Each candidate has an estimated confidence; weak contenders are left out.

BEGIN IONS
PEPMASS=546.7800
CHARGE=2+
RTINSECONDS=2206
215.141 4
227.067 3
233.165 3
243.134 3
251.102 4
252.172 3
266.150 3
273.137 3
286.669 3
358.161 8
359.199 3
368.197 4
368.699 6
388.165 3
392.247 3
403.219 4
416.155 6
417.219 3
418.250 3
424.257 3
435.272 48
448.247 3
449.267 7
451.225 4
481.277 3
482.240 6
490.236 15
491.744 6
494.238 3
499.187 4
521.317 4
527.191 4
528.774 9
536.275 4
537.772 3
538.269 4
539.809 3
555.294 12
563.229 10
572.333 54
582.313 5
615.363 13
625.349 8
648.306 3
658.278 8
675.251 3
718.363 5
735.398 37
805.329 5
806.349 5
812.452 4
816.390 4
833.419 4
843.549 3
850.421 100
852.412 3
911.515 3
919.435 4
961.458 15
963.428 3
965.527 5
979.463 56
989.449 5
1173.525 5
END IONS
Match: LEDYHFLR
Probability correct: 0.99
Modified residues: none | Elemental formula: C51H73N13O14 | Mass error: +5.0 ppm | Share of listed intensity explained: 64% | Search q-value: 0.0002
Fragment assignments: 215.141: a2, 243.134: b2, 286.669: y4++, 358.161: b3, 368.197: y5++, 416.155: internal-DYH, 418.250: y3-NH3, 435.272: y3, 490.236: y7++, 537.772: precursor-H2O++, 538.269: precursor-NH3++, 572.333: y4, 658.278: b5, 718.363: y5-NH3, 735.398: y5, 850.421: y6, 961.458: y7-H2O, 979.463: y7

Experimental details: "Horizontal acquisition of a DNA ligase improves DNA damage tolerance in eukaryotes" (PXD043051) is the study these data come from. Sample source (organism): Adineta vaga. Experimental condition: material: whole animal soluble protein extract. Proteolytic enzyme: trypsin. For these measurements the instrument was timsTOF Pro.